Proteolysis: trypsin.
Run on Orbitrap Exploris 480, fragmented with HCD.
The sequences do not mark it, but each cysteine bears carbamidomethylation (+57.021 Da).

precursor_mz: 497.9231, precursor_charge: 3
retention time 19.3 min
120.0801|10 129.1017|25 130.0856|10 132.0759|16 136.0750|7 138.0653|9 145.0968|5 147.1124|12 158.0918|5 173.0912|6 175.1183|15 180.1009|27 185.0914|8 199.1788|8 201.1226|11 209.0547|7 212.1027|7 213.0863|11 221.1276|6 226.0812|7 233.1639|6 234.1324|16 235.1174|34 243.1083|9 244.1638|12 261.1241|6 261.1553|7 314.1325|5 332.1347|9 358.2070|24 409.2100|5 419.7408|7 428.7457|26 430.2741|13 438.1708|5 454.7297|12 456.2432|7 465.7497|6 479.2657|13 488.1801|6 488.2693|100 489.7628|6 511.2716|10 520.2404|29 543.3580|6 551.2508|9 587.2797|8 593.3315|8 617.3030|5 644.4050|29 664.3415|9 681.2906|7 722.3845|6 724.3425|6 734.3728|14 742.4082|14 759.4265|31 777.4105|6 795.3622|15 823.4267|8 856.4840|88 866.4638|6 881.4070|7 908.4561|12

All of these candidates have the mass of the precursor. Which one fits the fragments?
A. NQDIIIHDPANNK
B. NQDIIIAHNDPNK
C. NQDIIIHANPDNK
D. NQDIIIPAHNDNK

Pick B, NQDIIIAHNDPNK. b and y ion matches: 7 for A, 10 for B, 8 for C and 7 for D.

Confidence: 0.99
Assigned peaks: 129.1017 -> y1-H2O+ | 130.0856 -> y1-NH3+ | 147.1124 -> y1+ | 226.0812 -> b2-NH3+ | 243.1083 -> b2+ | 261.1553 -> y2+ | 358.2070 -> y3+ | 454.7297 -> y8++ | 511.2716 -> y9++ | 587.2797 -> y5+ | 724.3425 -> y6+ | 795.3622 -> y7+ | 908.4561 -> y8+